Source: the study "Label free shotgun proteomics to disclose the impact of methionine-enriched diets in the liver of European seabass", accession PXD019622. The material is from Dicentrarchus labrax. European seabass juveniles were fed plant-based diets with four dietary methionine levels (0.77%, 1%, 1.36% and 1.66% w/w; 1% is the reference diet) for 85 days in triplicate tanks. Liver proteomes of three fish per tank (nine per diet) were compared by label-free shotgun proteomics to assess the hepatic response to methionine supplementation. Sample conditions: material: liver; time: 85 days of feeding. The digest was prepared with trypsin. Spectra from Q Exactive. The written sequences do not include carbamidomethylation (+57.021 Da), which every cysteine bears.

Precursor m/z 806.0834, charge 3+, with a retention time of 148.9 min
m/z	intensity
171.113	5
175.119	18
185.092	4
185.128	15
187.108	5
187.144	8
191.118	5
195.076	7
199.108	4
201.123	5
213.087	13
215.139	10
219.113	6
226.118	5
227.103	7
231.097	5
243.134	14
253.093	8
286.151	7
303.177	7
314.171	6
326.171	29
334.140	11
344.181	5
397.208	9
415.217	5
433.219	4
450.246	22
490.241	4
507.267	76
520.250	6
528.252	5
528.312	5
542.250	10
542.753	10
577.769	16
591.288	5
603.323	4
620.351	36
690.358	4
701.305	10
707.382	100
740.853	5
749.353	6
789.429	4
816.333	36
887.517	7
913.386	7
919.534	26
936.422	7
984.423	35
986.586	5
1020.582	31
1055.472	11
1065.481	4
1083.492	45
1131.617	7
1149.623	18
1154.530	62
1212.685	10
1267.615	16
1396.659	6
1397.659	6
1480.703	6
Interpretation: AFDMVHDPAVALETLVSLGFQR [99%]
Modifications: none; Molecular formula: C109H170N28O32S; Theoretical neutral mass: 2415.2257 Da; Mass error: +1.1 ppm; Bond coverage: 17 of 21; From protein: Copper homeostasis protein cutC homolog (cutc, A0A8C4ERN6); Protein's organism: Dicentrarchus labrax; Measured neutral mass: 2415.228 Da
Marked peaks: {"y(1)": 175.119, "y(2)": 303.177, "y(3)": 450.246, "y(4)": 507.267, "y(5)": 620.351, "y(6)": 707.382, "y(8)": 919.534, "y(9)": 1020.582, "y(10)": 1149.623, "b(2)": 219.113, "b(3)": 334.140, "b(6)": 701.305, "b(7)": 816.333, "b(8)": 913.386, "b(9)": 984.423, "b(10)": 1083.492, "b(10)^2": 542.250, "b(11)": 1154.530, "b(11)^2": 577.769, "b(12)": 1267.615, "b(13)": 1396.659, "b(14)^2": 749.353, "y(2)-NH3": 286.151, "y(3)-NH3": 433.219, "y(4)-NH3": 490.241, "y(5)-NH3": 603.323, "y(6)-NH3": 690.358, "y(7)-NH3": 789.429, "y(10)-H2O": 1131.617, "b(10)-H2O": 1065.481, "a(2)": 191.118, "int(AV)": 171.113, "int(DP-CO)": 185.092, "int(AL)": 185.128, "int(VS)": 187.108, "int(TL-CO)": 187.144, "int(SL)": 201.123, "int(DP)": 213.087, "int(TL)": 215.139, "int(ET)": 231.097, "int(LE)": 243.134, "int(HD)": 253.093, "int(ALE)": 314.171, "int(LET-H2O)": 326.171, "int(LET)": 344.181, "int(ALET)": 415.217, "b(10)^2 M+1": 542.753, "b(13) M+1": 1397.659}